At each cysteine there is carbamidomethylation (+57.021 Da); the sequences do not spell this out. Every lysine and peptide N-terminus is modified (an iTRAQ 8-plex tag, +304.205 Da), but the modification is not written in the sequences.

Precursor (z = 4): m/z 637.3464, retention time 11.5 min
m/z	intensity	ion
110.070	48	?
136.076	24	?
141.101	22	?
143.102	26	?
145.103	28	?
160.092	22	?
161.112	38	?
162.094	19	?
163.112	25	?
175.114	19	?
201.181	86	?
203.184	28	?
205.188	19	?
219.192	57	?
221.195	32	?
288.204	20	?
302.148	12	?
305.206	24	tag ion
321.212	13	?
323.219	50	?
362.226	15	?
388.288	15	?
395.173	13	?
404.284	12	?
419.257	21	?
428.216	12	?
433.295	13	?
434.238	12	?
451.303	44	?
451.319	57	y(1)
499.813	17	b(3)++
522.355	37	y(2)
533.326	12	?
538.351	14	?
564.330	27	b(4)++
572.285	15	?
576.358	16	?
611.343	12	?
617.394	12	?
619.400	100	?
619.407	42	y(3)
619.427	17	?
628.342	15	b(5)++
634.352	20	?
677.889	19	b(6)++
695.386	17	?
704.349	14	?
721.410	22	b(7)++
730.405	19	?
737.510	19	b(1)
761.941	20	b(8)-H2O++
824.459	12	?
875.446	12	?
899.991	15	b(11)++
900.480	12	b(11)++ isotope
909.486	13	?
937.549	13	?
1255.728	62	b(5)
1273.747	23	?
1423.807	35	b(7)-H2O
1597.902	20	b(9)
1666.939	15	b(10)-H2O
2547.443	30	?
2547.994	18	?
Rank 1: KFNEQVSVGSNEPAK [0.99]
Mods: only the fixed ones; Formula: C91[13C]21H184N29[15N]3O34; Calculated monoisotopic mass: 2545.4268 Da; Mass error: -27.6 ppm; Explained intensity: 29%

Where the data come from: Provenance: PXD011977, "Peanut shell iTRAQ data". The sample originates from Arachis hypogaea. Recorded for this sample: run type: fraction series; material: shell; extract: high-pH reversed-phase peptide fraction; itraq channels: mixed treatment conditions. The digest was prepared with trypsin. The spectra were recorded on TripleTOF 5600.